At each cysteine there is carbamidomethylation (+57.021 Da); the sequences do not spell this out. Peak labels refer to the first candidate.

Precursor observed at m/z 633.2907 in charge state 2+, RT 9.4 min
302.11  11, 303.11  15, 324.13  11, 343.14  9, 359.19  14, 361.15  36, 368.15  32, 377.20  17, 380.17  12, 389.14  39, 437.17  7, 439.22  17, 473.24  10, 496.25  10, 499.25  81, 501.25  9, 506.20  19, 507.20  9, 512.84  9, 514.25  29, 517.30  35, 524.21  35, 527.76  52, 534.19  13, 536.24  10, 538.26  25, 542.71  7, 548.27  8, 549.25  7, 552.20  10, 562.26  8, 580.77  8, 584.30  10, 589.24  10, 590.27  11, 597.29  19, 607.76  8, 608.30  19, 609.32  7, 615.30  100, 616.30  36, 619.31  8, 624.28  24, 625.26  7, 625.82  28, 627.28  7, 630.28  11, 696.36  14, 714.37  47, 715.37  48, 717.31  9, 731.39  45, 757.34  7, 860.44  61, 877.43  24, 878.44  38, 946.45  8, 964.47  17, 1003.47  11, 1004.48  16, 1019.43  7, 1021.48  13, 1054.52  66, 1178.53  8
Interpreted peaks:
- 377.20: y3
- 514.25: y4
- 615.30: y5
- 714.37: y6
- 877.43: y7
- 439.22: y7 2+
- 964.47: y8
- 1021.48: y9
- 302.11: b3
- 389.14: b4
- 552.20: b5
- 359.19: y3-H2O
- 496.25: y4-H2O
- 597.29: y5-H2O
- 696.36: y6-H2O
- 946.45: y8-H2O
- 1003.47: y9-H2O
- 534.19: b5-H2O
- 361.15: a4
- 524.21: a5
- 624.28: precursor-H2O 2+
- 368.15: internal THE
Sequence: N(-17.03)FGSYVTHETK
Certainty: 75%
Measured neutral mass: 1264.567 Da

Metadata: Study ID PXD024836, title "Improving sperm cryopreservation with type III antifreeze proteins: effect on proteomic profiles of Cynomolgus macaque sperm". Peptides were produced with trypsin as the protease. Instrument = timsTOF Pro.